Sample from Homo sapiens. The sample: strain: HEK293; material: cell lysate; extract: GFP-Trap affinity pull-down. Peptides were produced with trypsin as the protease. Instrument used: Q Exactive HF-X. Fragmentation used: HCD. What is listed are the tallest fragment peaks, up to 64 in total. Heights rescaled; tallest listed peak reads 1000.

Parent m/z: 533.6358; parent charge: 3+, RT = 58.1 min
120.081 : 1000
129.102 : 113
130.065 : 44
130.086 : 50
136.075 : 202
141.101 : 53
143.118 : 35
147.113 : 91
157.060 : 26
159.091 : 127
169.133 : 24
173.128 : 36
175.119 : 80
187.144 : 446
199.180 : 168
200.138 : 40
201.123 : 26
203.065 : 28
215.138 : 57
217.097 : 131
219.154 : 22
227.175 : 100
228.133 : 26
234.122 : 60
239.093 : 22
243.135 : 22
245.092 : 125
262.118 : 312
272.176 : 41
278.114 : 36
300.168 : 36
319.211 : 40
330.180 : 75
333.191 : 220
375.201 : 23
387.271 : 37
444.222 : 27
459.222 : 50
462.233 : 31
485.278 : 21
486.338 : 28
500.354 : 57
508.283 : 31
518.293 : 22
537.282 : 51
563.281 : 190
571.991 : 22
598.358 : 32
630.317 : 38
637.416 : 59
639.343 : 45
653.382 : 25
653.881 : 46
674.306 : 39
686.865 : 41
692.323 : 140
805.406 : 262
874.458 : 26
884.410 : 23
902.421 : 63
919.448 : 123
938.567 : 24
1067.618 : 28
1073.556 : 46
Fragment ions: 147.113 is y1 | 518.293 is y4 | 874.458 is y7 | 1073.556 is y9 | 537.282 is y9++ | 630.317 is y10++ | 686.865 is y11++ | 227.175 is b2 | 129.102 is y1-H2O | 130.086 is y1-NH3 | 199.180 is a2 | 159.091 is imm(W)
Peptide matches: {"LLLWAQNELDQKK": "high, 90%"}
PTMs: none; Precursor error: +1.7 ppm; Matched intensity: 16%; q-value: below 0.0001; From protein: Glucose-induced degradation protein 8 homolog (GID8, Q9NWU2); Order not fixed by the main ion series: A5-Q6, N7-L9, D10-K12
Apparently also in the isolation window: FNLETEWK (2+, m/z 533.76): 262.118 is b2 | 333.191 is y2 | 375.201 is b3 | 462.233 is y3 | 563.281 is y4 | 692.323 is y5 | 805.406 is y6 | 919.448 is y7